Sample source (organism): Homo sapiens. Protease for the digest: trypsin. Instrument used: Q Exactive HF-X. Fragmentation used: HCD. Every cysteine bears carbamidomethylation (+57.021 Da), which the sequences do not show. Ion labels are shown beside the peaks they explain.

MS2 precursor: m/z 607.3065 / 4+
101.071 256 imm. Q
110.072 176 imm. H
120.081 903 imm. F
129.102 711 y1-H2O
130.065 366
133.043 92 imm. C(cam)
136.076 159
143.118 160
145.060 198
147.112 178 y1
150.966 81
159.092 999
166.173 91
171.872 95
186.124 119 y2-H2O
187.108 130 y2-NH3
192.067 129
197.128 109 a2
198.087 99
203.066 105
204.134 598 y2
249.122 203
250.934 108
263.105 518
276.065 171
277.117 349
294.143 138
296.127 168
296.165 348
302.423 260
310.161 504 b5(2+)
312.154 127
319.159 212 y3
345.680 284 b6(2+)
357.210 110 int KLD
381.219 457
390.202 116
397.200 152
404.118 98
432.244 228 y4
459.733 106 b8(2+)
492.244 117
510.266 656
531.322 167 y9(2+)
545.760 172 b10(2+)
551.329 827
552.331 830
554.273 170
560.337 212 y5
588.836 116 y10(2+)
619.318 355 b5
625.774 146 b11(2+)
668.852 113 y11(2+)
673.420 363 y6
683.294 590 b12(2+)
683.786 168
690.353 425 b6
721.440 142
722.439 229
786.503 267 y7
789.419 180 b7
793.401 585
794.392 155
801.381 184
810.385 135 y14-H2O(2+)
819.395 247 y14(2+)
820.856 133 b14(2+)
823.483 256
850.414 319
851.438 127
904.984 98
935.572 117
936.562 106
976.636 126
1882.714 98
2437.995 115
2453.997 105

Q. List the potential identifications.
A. (-17.03)-QLKEHAVEGDCDFQLLKLDGK
Conf.: 99%
Could also be: none

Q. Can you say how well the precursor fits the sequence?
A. Calculated m/z 607.3060 implies an error of +0.9 ppm.

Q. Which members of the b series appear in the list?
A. b5, b6, b7, b8, b10, b11, b12 and b14.